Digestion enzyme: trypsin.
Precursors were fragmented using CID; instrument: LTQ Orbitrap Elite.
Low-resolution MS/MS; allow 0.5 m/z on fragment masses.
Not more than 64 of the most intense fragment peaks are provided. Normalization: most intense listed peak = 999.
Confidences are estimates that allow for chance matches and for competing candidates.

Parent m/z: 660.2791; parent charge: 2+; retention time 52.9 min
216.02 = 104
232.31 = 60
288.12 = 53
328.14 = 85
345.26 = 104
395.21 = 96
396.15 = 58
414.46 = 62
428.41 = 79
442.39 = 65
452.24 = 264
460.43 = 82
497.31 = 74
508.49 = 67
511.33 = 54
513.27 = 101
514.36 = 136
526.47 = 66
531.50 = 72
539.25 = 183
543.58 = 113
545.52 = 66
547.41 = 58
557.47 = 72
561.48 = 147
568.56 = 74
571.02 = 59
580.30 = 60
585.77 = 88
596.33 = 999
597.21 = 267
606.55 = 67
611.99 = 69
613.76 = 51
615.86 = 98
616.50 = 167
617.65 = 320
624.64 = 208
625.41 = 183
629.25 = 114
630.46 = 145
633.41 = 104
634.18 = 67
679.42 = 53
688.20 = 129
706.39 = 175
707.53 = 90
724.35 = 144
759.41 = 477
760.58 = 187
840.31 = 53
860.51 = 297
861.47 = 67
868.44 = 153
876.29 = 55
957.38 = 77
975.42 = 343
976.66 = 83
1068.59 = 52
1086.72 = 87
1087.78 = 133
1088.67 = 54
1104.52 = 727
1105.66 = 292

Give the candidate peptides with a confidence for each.
1) SQEDTYGSGYGR: very high, 99%

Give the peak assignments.
216.02  b2
232.31  y2
328.14  b3-NH3
345.26  b3
395.21  y3
452.24  y4
539.25  y5
596.33  y6
597.21  y6 iso1
706.39  b6-H2O
707.53  b6-H2O iso1
724.35  b6
759.41  y7
760.58  y7 iso1
840.31  a8
860.51  y8
861.47  y8 iso1
868.44  b8
957.38  y9-H2O
975.42  y9
1104.52  y10
1105.66  y10 iso1

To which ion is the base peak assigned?
m/z 596.33 corresponds to y6, i.e. the last 6 residues (GSGYGR), charge 1+.

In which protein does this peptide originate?
Uncharacterized protein (A0A3B6TC30, Triticum aestivum), residues 169 to 180.

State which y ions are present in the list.
y2, y3, y4, y5, y6, y7, y8, y9 and y10.